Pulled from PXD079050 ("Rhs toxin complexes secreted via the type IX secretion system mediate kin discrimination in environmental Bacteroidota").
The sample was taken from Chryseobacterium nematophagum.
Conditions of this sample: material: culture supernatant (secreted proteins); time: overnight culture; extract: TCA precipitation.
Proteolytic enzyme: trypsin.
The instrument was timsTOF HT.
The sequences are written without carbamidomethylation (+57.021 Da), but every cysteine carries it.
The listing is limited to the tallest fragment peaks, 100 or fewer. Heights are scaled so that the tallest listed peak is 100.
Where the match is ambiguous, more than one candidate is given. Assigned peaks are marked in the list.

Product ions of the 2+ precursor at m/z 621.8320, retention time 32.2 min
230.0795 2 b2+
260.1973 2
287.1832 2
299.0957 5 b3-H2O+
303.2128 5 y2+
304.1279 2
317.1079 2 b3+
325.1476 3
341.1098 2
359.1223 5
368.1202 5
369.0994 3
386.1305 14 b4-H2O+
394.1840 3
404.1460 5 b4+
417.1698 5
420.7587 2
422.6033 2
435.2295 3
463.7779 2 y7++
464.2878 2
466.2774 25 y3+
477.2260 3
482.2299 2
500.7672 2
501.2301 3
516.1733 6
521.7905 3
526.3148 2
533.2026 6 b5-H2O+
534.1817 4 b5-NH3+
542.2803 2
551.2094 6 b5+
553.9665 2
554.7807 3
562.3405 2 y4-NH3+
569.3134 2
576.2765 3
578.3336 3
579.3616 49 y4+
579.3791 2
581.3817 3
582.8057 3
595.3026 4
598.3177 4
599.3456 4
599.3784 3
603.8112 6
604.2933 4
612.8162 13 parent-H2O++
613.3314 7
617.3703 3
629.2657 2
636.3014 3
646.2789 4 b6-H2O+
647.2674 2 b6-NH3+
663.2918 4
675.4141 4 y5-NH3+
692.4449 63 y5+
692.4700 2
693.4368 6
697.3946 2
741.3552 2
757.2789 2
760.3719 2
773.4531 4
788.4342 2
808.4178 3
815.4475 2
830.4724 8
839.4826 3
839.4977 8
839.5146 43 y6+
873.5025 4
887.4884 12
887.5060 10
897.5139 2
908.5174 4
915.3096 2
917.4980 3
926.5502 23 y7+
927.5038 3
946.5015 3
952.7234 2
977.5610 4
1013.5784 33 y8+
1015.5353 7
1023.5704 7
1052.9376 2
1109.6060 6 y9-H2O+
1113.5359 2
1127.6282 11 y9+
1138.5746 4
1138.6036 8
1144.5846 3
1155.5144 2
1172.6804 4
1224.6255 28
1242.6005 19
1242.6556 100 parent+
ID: DNSSFILYKR - almost certain
Elemental formula: C56H87N15O17
Calculated monoisotopic mass: 1241.6404 Da
Precursor mass error: +7.2 ppm
Explained intensity: 58%
Bonds covered: 8 of 9
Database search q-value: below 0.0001
Observed mass: 1241.649 Da
Order not fixed by the main ion series: K9-R10